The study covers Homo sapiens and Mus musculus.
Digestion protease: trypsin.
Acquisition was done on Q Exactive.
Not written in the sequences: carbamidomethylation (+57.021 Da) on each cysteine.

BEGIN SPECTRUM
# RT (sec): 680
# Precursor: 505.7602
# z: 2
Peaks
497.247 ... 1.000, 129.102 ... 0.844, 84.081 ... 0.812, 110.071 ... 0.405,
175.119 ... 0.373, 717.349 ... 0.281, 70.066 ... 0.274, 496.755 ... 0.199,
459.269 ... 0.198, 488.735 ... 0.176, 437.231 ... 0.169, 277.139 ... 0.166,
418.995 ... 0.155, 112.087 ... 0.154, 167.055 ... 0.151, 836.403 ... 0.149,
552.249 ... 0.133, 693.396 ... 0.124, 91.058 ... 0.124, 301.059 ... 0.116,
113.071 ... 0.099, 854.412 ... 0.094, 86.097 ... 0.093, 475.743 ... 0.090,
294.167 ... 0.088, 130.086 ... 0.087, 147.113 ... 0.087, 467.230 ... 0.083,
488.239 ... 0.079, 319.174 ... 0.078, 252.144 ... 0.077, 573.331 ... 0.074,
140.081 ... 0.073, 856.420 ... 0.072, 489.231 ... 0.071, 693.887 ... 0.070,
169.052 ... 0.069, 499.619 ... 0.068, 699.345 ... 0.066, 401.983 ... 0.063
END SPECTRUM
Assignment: HREEIGNR (95%)
PTMs: none
Elemental formula: C40H67N17O14
Calculated mass: 1009.5053 Da
Error: +0.5 ppm
Explained intensity: 47%
Bond coverage: 4 of 7
Observed mass: 1009.506 Da
Residues the ladder does not order: I5-N7
Peak identities: 86.097 is imm L/I, 110.071 is imm H, 112.087 is imm R-NH3, 175.119 is y1, 277.139 is b2-NH3, 294.167 is b2, 437.231 is y7++, 459.269 is y4, 496.755 is p-H2O++, 497.247 is p-NH3++, 552.249 is b4, 699.345 is y6-H2O, 717.349 is y6, 836.403 is b7, 856.420 is y7-NH3